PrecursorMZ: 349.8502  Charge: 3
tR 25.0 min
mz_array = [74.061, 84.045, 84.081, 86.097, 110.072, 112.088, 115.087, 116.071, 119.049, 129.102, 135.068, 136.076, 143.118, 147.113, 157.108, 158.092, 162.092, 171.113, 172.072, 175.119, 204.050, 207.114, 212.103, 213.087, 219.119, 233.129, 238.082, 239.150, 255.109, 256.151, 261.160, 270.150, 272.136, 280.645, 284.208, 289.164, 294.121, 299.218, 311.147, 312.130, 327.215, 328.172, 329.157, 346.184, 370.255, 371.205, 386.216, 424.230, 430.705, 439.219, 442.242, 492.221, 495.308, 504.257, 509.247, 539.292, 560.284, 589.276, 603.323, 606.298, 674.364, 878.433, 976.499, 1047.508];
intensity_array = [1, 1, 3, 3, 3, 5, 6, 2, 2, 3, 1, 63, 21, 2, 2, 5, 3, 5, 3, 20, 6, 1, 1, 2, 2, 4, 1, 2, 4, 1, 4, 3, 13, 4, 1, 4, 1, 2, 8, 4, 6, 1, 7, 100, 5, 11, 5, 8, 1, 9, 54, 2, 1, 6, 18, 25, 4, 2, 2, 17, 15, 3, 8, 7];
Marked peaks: y1 +R = 175.119 | y2 +N = 289.164 | y3 +G = 346.184 | y4 +Y = 509.247 | y5 +P = 606.298 | y7 2+ +RD = 439.219 | y8 +V = 976.499 | b2 +AV = 171.113 | b3 +R = 327.215 | b4 +D = 442.242 | b5 +P = 539.292 | b5 2+ = 270.150 | y1-H2O = 157.108 | y1-NH3 = 158.092 | y2-NH3 = 272.136 | y3-H2O = 328.172 | y3-NH3 = 329.157 | y4-NH3 = 492.221 | y5-NH3 = 589.276 | y7-NH3 2+ = 430.705 | b4-H2O = 424.230 | a2 = 143.118 | a3 = 299.218 | int(GN) = 172.072 | int(DP) = 213.087 | int(VRD) = 371.205 | imm. R-NH3 = 112.088 | imm. Y = 136.076
Top hit: AVRDPYGNR
Assignment confidence: 99%
Mods: none; Mass error: +2.9 ppm; Protein match: Amidophosphoribosyltransferase (PPAT, Q06203)

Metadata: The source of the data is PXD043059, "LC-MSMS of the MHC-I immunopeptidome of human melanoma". Source species: Homo sapiens. Keep in mind that nobody digested this sample with a protease before measuring it. The data come from orbitrap.